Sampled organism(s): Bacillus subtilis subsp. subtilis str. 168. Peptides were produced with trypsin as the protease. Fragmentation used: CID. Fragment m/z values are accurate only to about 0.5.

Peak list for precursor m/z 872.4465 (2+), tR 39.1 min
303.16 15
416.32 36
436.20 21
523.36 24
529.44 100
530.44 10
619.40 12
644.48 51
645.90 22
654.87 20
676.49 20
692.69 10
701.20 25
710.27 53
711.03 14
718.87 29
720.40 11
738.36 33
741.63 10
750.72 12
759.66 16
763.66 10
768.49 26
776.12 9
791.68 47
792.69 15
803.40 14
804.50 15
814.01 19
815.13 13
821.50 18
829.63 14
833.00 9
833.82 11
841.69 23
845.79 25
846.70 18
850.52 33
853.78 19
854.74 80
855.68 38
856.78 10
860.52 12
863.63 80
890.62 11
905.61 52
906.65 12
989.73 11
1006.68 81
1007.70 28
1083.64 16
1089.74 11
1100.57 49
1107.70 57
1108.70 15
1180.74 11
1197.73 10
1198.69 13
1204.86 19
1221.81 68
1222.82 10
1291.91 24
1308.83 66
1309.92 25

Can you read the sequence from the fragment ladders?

The 2+ precursor ion, m/z 872.4465, has neutral mass 1742.878 Da.

y ions in order from the C-terminus, measured from water plus a proton (19.018):
y2 303.16: +284.14 = perhaps F + H, or H + M(+15.99), or K/Q + R (order unknown)
y3 416.32: +113.16 = L/I
y4 529.44: +113.12 = L/I
y5 644.48: +115.04 = D
y6 791.68: +147.20 = F
y7 905.61: +113.93 = N
y8 1006.68: +101.07 = T
y9 1107.70: +101.02 = T
y10 1221.81: +114.11 = N
y11 1308.83: +87.02 = S
MH+ - last y ion: 435.06 = a gap that this step does not resolve

With a proton (1.007) as the starting point, the b ladder from the N-terminus reads:
b? 436.20: +435.19 = a gap that this step does not resolve
b? 523.36: +87.16 = S
b? 738.36: +215.00 = perhaps K/Q + S, or N + T (order unknown)
b? 1100.57: +362.21 = a gap that this step does not resolve

That gives [gap 435.19]SNTTNFDLL[gap 284.14]; these steps do not settle the rest. L is written for L/I.

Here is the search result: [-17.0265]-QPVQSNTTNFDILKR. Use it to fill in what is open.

The gap of 435.19 is [-17.0265]-QPVQ, calculated 435.212.
The gap of 284.14 is KR, calculated 284.196.
Whole peptide: calculated 1742.895 Da, measured 1742.878.

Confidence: secure, 99%
Explained peaks: 529.44 -> y4 | 1006.68 -> y8 | 863.63 -> parent-H2O(2+) | 1221.81 -> y10 | 1308.83 -> y11 | 1107.70 -> y9 | 905.61 -> y7 | 644.48 -> y5 | 1100.57 -> b10 | 791.68 -> y6 | 416.32 -> y3 | 738.36 -> b7 | 1007.70 -> y8 isotope | 768.49 -> y13(2+) | 1309.92 -> y11 isotope | 523.36 -> b5 | 436.20 -> b4 | 821.50 -> b8-H2O | 1083.64 -> b10-NH3 | 1108.70 -> y9 isotope | 792.69 -> y6 isotope | 303.16 -> y2 | 619.40 -> b6-H2O | 906.65 -> y7 isotope | 720.40 -> b7-H2O | 530.44 -> y4 isotope | 1222.82 -> y10 isotope